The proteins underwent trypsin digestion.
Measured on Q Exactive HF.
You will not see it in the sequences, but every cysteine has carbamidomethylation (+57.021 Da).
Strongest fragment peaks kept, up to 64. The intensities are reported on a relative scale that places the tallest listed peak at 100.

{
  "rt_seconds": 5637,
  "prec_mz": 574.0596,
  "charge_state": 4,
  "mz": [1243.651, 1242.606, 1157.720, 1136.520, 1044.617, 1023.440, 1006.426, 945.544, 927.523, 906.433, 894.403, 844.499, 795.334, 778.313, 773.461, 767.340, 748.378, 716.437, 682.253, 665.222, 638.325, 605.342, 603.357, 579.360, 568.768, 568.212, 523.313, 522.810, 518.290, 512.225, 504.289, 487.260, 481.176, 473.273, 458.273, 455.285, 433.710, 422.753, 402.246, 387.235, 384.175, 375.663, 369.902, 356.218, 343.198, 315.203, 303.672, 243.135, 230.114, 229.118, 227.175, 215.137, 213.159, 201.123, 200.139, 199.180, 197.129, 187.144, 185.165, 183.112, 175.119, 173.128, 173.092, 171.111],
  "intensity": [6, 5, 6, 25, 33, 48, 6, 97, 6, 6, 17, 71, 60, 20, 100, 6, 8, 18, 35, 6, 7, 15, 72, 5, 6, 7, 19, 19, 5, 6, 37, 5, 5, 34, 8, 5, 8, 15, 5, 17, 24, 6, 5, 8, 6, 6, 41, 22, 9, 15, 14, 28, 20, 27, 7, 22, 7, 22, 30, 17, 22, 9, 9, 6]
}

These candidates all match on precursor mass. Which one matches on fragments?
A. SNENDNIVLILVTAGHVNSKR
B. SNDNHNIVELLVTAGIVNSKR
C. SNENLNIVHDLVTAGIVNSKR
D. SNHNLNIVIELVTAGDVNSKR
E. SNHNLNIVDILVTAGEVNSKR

The answer is B.

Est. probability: 0.99
Fragment assignments: y7 773.461, y9 945.544, y5 603.357, y8 844.499, b7 795.334, b9 1023.440, y4 504.289, b6 682.253, y9^2 473.273, y10 1044.617, internal IV-CO 185.165, internal EL-CO 215.137, internal VT 201.123, b10 1136.520, y1 175.119, internal LL-CO 199.180, internal EL 243.135, internal IV 213.159, b7-NH3 778.313, y10^2+i 523.313, y10^2 522.810, y6 716.437, y7^2 387.235, b8 894.403, internal VT-H2O 183.112, internal VE 229.118, y8^2 422.753, internal LL 227.175, internal TA 173.092, internal VT-CO 173.128, internal TAG 230.114, internal ELL 356.218, b5 568.212, y9-H2O 927.523, b9^2 512.225, b10^2 568.768, b6-NH3 665.222, a7 767.340, internal GI 171.111, internal TAGI 343.198, b9-NH3 1006.426, y11^2 579.360, y4-NH3 487.260, internal NDNH 481.176, internal IVEL 455.285